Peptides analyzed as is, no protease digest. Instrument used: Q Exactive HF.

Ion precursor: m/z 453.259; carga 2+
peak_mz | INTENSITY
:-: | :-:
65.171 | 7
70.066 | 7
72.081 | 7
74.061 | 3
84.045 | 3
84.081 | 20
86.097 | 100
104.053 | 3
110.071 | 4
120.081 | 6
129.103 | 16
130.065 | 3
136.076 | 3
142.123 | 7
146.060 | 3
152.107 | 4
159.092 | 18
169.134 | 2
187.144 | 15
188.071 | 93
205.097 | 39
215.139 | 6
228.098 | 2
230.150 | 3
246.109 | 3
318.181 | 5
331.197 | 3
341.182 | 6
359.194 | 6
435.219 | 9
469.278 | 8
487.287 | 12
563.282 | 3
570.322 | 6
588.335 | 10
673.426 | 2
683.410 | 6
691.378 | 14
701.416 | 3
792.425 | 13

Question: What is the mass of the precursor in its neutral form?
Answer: It comes to 904.503 Da, via (m/z − 1.00728) × 2.

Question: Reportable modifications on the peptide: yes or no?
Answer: Nope.

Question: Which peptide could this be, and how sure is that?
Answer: LTKTGSLW
ID confidence: 0.99

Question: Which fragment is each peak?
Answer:
86.097 immonium L/I
205.097 y1
84.081 immonium K-NH3
159.092 immonium W
187.144 a2
691.378 y6
792.425 y7
588.335 b6
683.410 b7-H2O
570.322 b6-H2O
215.139 b2
359.194 internal TGSL
318.181 y2
74.061 immonium T
246.109 internal TGS
230.150 internal TK
701.416 b7
563.282 y5
331.197 internal TKT
673.426 a7
228.098 internal TGS-H2O

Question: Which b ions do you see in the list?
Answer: b2, b6 and b7.